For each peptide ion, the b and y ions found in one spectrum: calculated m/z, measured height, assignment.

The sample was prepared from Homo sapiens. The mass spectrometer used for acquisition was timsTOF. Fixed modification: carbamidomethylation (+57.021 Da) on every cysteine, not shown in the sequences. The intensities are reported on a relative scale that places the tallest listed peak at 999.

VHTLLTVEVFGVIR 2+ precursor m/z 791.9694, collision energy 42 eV
237.135	823	b2
288.203	490	y2
338.182	823	b3
444.293	888	y4
451.266	740	b4
564.350	546	b5
591.361	833	y5
665.398	472	b6
690.430	472	y6
764.466	185	b7
819.472	546	y7
893.509	574	b8
918.541	351	y8
992.578	509	b9
1019.588	509	y9
1132.672	999	y10
1139.646	416	b10
1245.757	592	y11
1346.804	342	y12

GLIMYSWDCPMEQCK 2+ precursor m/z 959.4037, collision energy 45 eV
284.197	893	b3
307.143	999	y2
415.237	786	b4
435.202	755	y3
564.245	819	y4
578.301	648	b5
665.333	468	b6
695.285	414	y5
792.338	723	y6
851.412	584	b7
952.369	330	y7
966.439	574	b8
1067.396	617	y8
1253.475	638	y9
1340.507	819	y10
1503.570	361	y11

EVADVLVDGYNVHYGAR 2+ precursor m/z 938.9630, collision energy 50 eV
229.118	684	b2
303.178	353	y3
415.182	999	b4
466.241	566	y4
514.251	759	b5
603.300	523	y5
627.335	337	b6
702.368	657	y6
726.403	267	b7
816.411	294	y7
841.430	289	b8
979.474	305	y8
1036.496	438	y9
1061.515	460	b10
1151.523	823	y10
1250.591	59	y11
1363.675	278	y12
1411.685	315	b13
1648.808	289	y15

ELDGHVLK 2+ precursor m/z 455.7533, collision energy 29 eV
260.197	389	y2
359.265	365	y3
496.324	207	y4
552.241	130	b5
553.346	999	y5
651.310	178	b6
668.373	826	y6
781.457	634	y7

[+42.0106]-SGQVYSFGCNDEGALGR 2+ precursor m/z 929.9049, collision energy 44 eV
175.119	999	y1
345.224	731	y3
416.262	455	y4
473.283	901	y5
602.326	366	y6
717.353	455	y7
831.396	482	y8
991.426	482	y9
1048.448	776	y10
1195.516	830	y11
1282.548	357	y12
1445.611	446	y13
1627.669	80	b15
1672.738	321	y15

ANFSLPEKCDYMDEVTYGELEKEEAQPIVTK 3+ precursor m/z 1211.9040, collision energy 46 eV
333.156	691	b3
420.188	987	b4
885.504	358	y8
887.462	518	b8
967.509	999	y17++
1014.547	617	y9
1271.684	259	y11
1310.583	641	b22++

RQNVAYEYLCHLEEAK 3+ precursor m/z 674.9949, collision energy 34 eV
218.150	370	y2
285.161	364	b5++
399.210	463	b3
443.708	437	y7++
476.235	318	y4
498.278	741	b4
500.250	576	y8++
512.746	655	b8++
569.288	615	b9++
569.315	840	b5
581.782	397	y9++
589.319	999	y5
646.303	251	y10++
717.833	490	b11++
726.378	423	y6
727.835	529	y11++
732.379	457	b6
763.353	311	y12++
774.375	820	b12++
838.896	503	b13++
861.421	417	b7
886.409	470	y7
903.417	569	b14++
938.936	496	b15++
999.493	284	y8
1024.485	390	b8
1137.569	390	b9
1162.556	258	y9

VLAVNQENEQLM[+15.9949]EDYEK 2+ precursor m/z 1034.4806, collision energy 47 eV
284.197	177	b3
383.265	475	b4
439.219	999	y3
497.308	269	b5
554.246	439	y4
625.367	539	b6
683.288	298	y5
754.409	475	b7
830.324	142	y6
943.408	333	y7
1071.466	255	y8
1125.553	290	b10
1238.638	361	b11
1314.552	128	y10

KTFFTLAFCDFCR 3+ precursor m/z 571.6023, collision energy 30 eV
482.218	464	y3
597.245	701	y4
625.334	701	b5
738.419	754	b6
757.276	999	y5
975.381	430	y7